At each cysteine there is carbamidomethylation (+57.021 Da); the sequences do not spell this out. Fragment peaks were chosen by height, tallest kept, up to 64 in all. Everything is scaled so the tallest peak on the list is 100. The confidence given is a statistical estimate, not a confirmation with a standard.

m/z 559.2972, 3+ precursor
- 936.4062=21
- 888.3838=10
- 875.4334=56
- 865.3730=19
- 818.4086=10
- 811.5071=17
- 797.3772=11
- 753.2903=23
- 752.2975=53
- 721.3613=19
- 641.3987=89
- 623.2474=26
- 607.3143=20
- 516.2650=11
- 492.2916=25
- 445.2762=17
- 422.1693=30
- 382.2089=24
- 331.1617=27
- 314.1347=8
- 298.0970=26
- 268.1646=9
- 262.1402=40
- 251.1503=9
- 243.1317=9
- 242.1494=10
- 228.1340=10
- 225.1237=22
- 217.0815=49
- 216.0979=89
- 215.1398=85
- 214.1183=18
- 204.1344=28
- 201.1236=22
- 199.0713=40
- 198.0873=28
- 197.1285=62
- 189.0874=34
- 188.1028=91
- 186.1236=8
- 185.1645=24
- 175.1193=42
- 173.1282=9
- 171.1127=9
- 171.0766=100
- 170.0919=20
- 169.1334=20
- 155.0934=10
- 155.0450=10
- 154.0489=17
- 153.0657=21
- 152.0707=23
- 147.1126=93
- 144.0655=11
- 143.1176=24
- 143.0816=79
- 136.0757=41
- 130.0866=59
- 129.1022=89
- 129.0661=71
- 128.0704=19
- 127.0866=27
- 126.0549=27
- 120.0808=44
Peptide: NHENQEIAVPVANLK, 99%
Chemical formula: C72H118N22O24; Theoretical neutral mass: 1674.8689 Da; Error: +0.5 ppm; Share of listed intensity explained: 23%; Cleavages seen: 7 of 14; Taxon: Taeniopygia guttata; Stretches of unproven order: N1-Q5, P10-V11, A12-L14
Annotated peaks: y1-H2O = 129.1022, y1-NH3 = 130.0866, y1 = 147.1126, y4 = 445.2762, b5 = 623.2474, y6 = 641.3987, b6 = 752.2975, y8 = 811.5071, b7 = 865.3730, b8 = 936.4062

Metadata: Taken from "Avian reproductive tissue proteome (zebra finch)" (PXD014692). The analysed material came from Taeniopygia guttata. The study characterises the germline-restricted chromosome (GRC) of the zebra finch and tests whether GRC-linked gene paralogs are translated. Testes from seven males and ovaries from two females were analysed by gel-fractionated shotgun proteomics, searching for peptides specific to GRC-linked versus autosomal paralogs. Conditions of this sample: run type: fraction series; extract: RIPA buffer protein extract, SDS-PAGE in-gel tryptic digest. The proteins were cleaved with trypsin. The spectra come from Q Exactive, and fragmentation was by HCD.